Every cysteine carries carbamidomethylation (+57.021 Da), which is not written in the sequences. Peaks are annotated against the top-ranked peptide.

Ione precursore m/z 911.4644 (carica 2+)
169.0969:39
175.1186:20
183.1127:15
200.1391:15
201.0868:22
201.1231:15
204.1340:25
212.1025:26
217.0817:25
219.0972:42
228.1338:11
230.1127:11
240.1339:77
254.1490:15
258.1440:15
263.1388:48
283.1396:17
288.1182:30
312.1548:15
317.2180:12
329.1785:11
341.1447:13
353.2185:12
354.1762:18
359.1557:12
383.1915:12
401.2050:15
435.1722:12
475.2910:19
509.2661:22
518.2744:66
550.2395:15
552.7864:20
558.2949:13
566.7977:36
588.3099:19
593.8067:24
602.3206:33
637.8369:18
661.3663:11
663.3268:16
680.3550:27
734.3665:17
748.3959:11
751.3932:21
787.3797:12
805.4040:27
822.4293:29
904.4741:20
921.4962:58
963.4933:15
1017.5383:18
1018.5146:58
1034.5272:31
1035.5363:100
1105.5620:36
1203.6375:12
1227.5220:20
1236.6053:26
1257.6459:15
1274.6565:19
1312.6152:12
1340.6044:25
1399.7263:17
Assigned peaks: {"219.0972": "y2", "435.1722": "y4", "787.3797": "y8", "228.1338": "b2", "680.3550": "b6", "751.3932": "b7", "822.4293": "b8", "921.4962": "b9", "1035.5363": "b10", "518.2744": "b10^2", "566.7977": "b11^2", "1203.6375": "b12", "602.3206": "b12^2", "1274.6565": "b13", "637.8369": "b13^2", "201.0868": "y2-H2O", "550.2395": "b5-NH3", "663.3268": "b6-NH3", "734.3665": "b7-NH3", "805.4040": "b8-NH3", "904.4741": "b9-NH3", "1017.5383": "b10-H2O", "1018.5146": "b10-NH3", "509.2661": "b10-H2O^2", "593.8067": "b12-NH3^2", "1257.6459": "b13-NH3", "200.1391": "a2", "169.0969": "internal PA", "183.1127": "internal LS-H2O", "201.1231": "internal LS", "212.1025": "internal NP", "217.0817": "internal SE", "240.1339": "internal PAA", "283.1396": "internal NPA", "288.1182": "internal SEA", "353.2185": "internal PAAL", "354.1762": "internal NPAA", "401.2050": "internal ALSE"}
Best hit: QVAMHIAAVNPAALSEAE (99%)
Molecular formula: C78H128N22O26S; Matched intensity: 68%; Protein's organism: Ruegeria pomeroyi; Observed mass: 1820.914 Da; Peptide ends: one end was not made by the enzyme; Order not fixed by the main ion series: Q1-V2, A3-I6, S15-E16, A17-E18

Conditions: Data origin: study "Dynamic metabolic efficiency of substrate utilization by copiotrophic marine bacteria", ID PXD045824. Organisms in this study: Alteromonas macleodii and Ruegeria pomeroyi DSS-3. Experimental condition: strain: DSS-3; material: cells; medium: glucose + acetate. Digest: trypsin. Spectra were acquired on Orbitrap Fusion.